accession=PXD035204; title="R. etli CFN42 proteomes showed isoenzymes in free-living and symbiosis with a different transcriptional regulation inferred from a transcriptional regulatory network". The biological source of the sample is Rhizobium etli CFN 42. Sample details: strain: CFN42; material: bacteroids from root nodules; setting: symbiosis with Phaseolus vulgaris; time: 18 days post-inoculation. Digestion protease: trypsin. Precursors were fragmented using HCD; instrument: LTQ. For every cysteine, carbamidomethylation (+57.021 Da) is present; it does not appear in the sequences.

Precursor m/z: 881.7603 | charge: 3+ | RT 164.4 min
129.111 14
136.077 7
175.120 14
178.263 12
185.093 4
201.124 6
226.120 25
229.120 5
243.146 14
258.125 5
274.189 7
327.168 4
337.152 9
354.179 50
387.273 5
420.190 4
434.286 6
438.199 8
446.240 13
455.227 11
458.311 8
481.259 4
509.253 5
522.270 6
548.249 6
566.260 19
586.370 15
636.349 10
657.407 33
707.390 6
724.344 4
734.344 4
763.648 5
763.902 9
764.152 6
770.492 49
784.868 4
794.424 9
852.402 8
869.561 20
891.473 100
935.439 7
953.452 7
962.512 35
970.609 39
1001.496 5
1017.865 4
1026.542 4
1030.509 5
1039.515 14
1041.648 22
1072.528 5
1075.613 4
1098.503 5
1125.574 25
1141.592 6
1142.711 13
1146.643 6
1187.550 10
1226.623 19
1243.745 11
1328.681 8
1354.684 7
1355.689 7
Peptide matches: {"[Gln->pyro-Glu]-QTPQQPAGPWSQQTYAPSAGGSFLR": "99%"}
PTMs: cyclisation to pyroglutamate on the N-terminus
Monoisotopic mass: 2642.2514 Da
Error: +2.9 ppm
Explained intensity: 51%
Bonds covered: 12 of 24
Protein match: Hypothetical conserved protein (RHE_CH03070, Q2K5P9)
Protein positions: 129-153
Taxon: Rhizobium etli
Order not shown by the fragments: Q1-Q4, P6-A7, G8-Q12, G20-L24
Peak annotations:
mz,ion
175.120,y1 +R
636.349,y6
707.390,y7 +A
794.424,y8 +S
891.473,y9 +P
446.240,y9++
962.512,y10 +A
1125.574,y11 +Y
1226.623,y12 +T
1354.684,y13 +Q
1039.515,y20++
438.199,b4
566.260,b5 +Q
734.344,b7 +PA
1030.509,y20-H2O++
420.190,b4-H2O
548.249,b5-H2O
185.093,a2
226.120,PAG internal
327.168,TPQ internal
354.179,PQQ internal
455.227,TPQQ internal
509.253,PAGPW internal
522.270,PQQPA internal
136.077,imm. Y
1355.689,y13 13C